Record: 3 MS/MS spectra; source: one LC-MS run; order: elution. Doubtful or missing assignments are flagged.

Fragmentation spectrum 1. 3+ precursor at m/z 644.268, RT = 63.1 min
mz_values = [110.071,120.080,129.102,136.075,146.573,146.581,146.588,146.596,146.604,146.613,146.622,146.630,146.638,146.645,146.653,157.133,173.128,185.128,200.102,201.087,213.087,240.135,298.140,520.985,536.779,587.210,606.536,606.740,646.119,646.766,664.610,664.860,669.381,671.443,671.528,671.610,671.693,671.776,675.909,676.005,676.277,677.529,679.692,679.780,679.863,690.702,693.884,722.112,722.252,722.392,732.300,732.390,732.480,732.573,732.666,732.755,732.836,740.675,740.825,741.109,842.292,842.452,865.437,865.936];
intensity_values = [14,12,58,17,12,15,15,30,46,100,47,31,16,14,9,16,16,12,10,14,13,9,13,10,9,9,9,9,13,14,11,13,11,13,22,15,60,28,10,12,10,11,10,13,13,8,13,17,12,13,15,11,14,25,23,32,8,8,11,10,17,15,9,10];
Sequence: unidentified

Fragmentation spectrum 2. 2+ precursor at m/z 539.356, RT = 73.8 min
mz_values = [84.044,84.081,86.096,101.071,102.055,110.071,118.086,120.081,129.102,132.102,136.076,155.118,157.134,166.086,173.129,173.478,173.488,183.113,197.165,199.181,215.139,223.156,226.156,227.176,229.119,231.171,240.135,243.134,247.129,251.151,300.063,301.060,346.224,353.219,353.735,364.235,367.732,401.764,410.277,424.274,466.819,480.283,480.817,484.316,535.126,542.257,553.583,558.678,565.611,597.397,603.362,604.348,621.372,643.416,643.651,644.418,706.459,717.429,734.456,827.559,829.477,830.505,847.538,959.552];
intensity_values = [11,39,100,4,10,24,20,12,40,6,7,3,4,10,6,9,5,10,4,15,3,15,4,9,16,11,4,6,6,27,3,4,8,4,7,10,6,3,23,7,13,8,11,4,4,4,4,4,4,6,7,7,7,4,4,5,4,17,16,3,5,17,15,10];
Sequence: HLLKEIILV, probability 50%; HLIKEIILV, probability 30%; HLIKEILLV, probability 10%
I/L variants: identical fragment masses.
Fragment annotation, assuming the first: 118.086 y1 +V; 231.171 y2 +L; 827.559 y7; 251.151 b2 +HL; 364.235 b3 +L; 621.372 b5 +KE; 734.456 b6 +I; 367.732 b6 2+; 847.538 b7 +I; 424.274 b7 2+; 480.817 b8 2+ +L; 346.224 b3-H2O; 603.362 b5-H2O; 604.348 b5-NH3; 717.429 b6-NH3; 223.156 a2; 706.459 a6; 199.181 internal LL-CO; 215.139 internal EI-CO; 227.176 internal LL; 243.134 internal EI; 484.316 internal LLKE; 84.044 immonium E-H2O; 84.081 immonium K-NH3; 86.096 immonium L/I; 102.055 immonium E; 110.071 immonium H

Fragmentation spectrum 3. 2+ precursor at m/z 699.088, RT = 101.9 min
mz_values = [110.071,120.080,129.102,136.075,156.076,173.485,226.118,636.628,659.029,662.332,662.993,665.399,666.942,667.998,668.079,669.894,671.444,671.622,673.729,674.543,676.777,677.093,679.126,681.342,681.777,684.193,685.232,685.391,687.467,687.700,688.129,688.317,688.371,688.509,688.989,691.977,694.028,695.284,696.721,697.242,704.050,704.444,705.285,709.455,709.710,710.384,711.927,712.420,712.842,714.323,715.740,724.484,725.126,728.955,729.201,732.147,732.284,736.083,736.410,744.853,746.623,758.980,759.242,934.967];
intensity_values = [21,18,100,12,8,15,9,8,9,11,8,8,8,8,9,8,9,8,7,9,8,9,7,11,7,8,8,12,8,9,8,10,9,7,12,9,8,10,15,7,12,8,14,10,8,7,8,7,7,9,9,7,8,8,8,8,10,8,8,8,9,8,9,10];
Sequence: unknown

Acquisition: The sample material stems from Homo sapiens. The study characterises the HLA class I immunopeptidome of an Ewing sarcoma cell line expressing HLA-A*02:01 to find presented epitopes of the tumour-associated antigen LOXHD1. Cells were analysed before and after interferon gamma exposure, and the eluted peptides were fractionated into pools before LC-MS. Experimental condition: run type: fraction series; strain: SK-N-MC expressing HLA-A*02:01; material: cells; health: Ewing sarcoma; treatment: interferon gamma; dose: 100 IU/mL; time: 24 h; extract: HLA class I peptides (bb7.2 immunoprecipitation); fraction: 8. Digestion enzyme: none used. Measured on Orbitrap Fusion (HCD).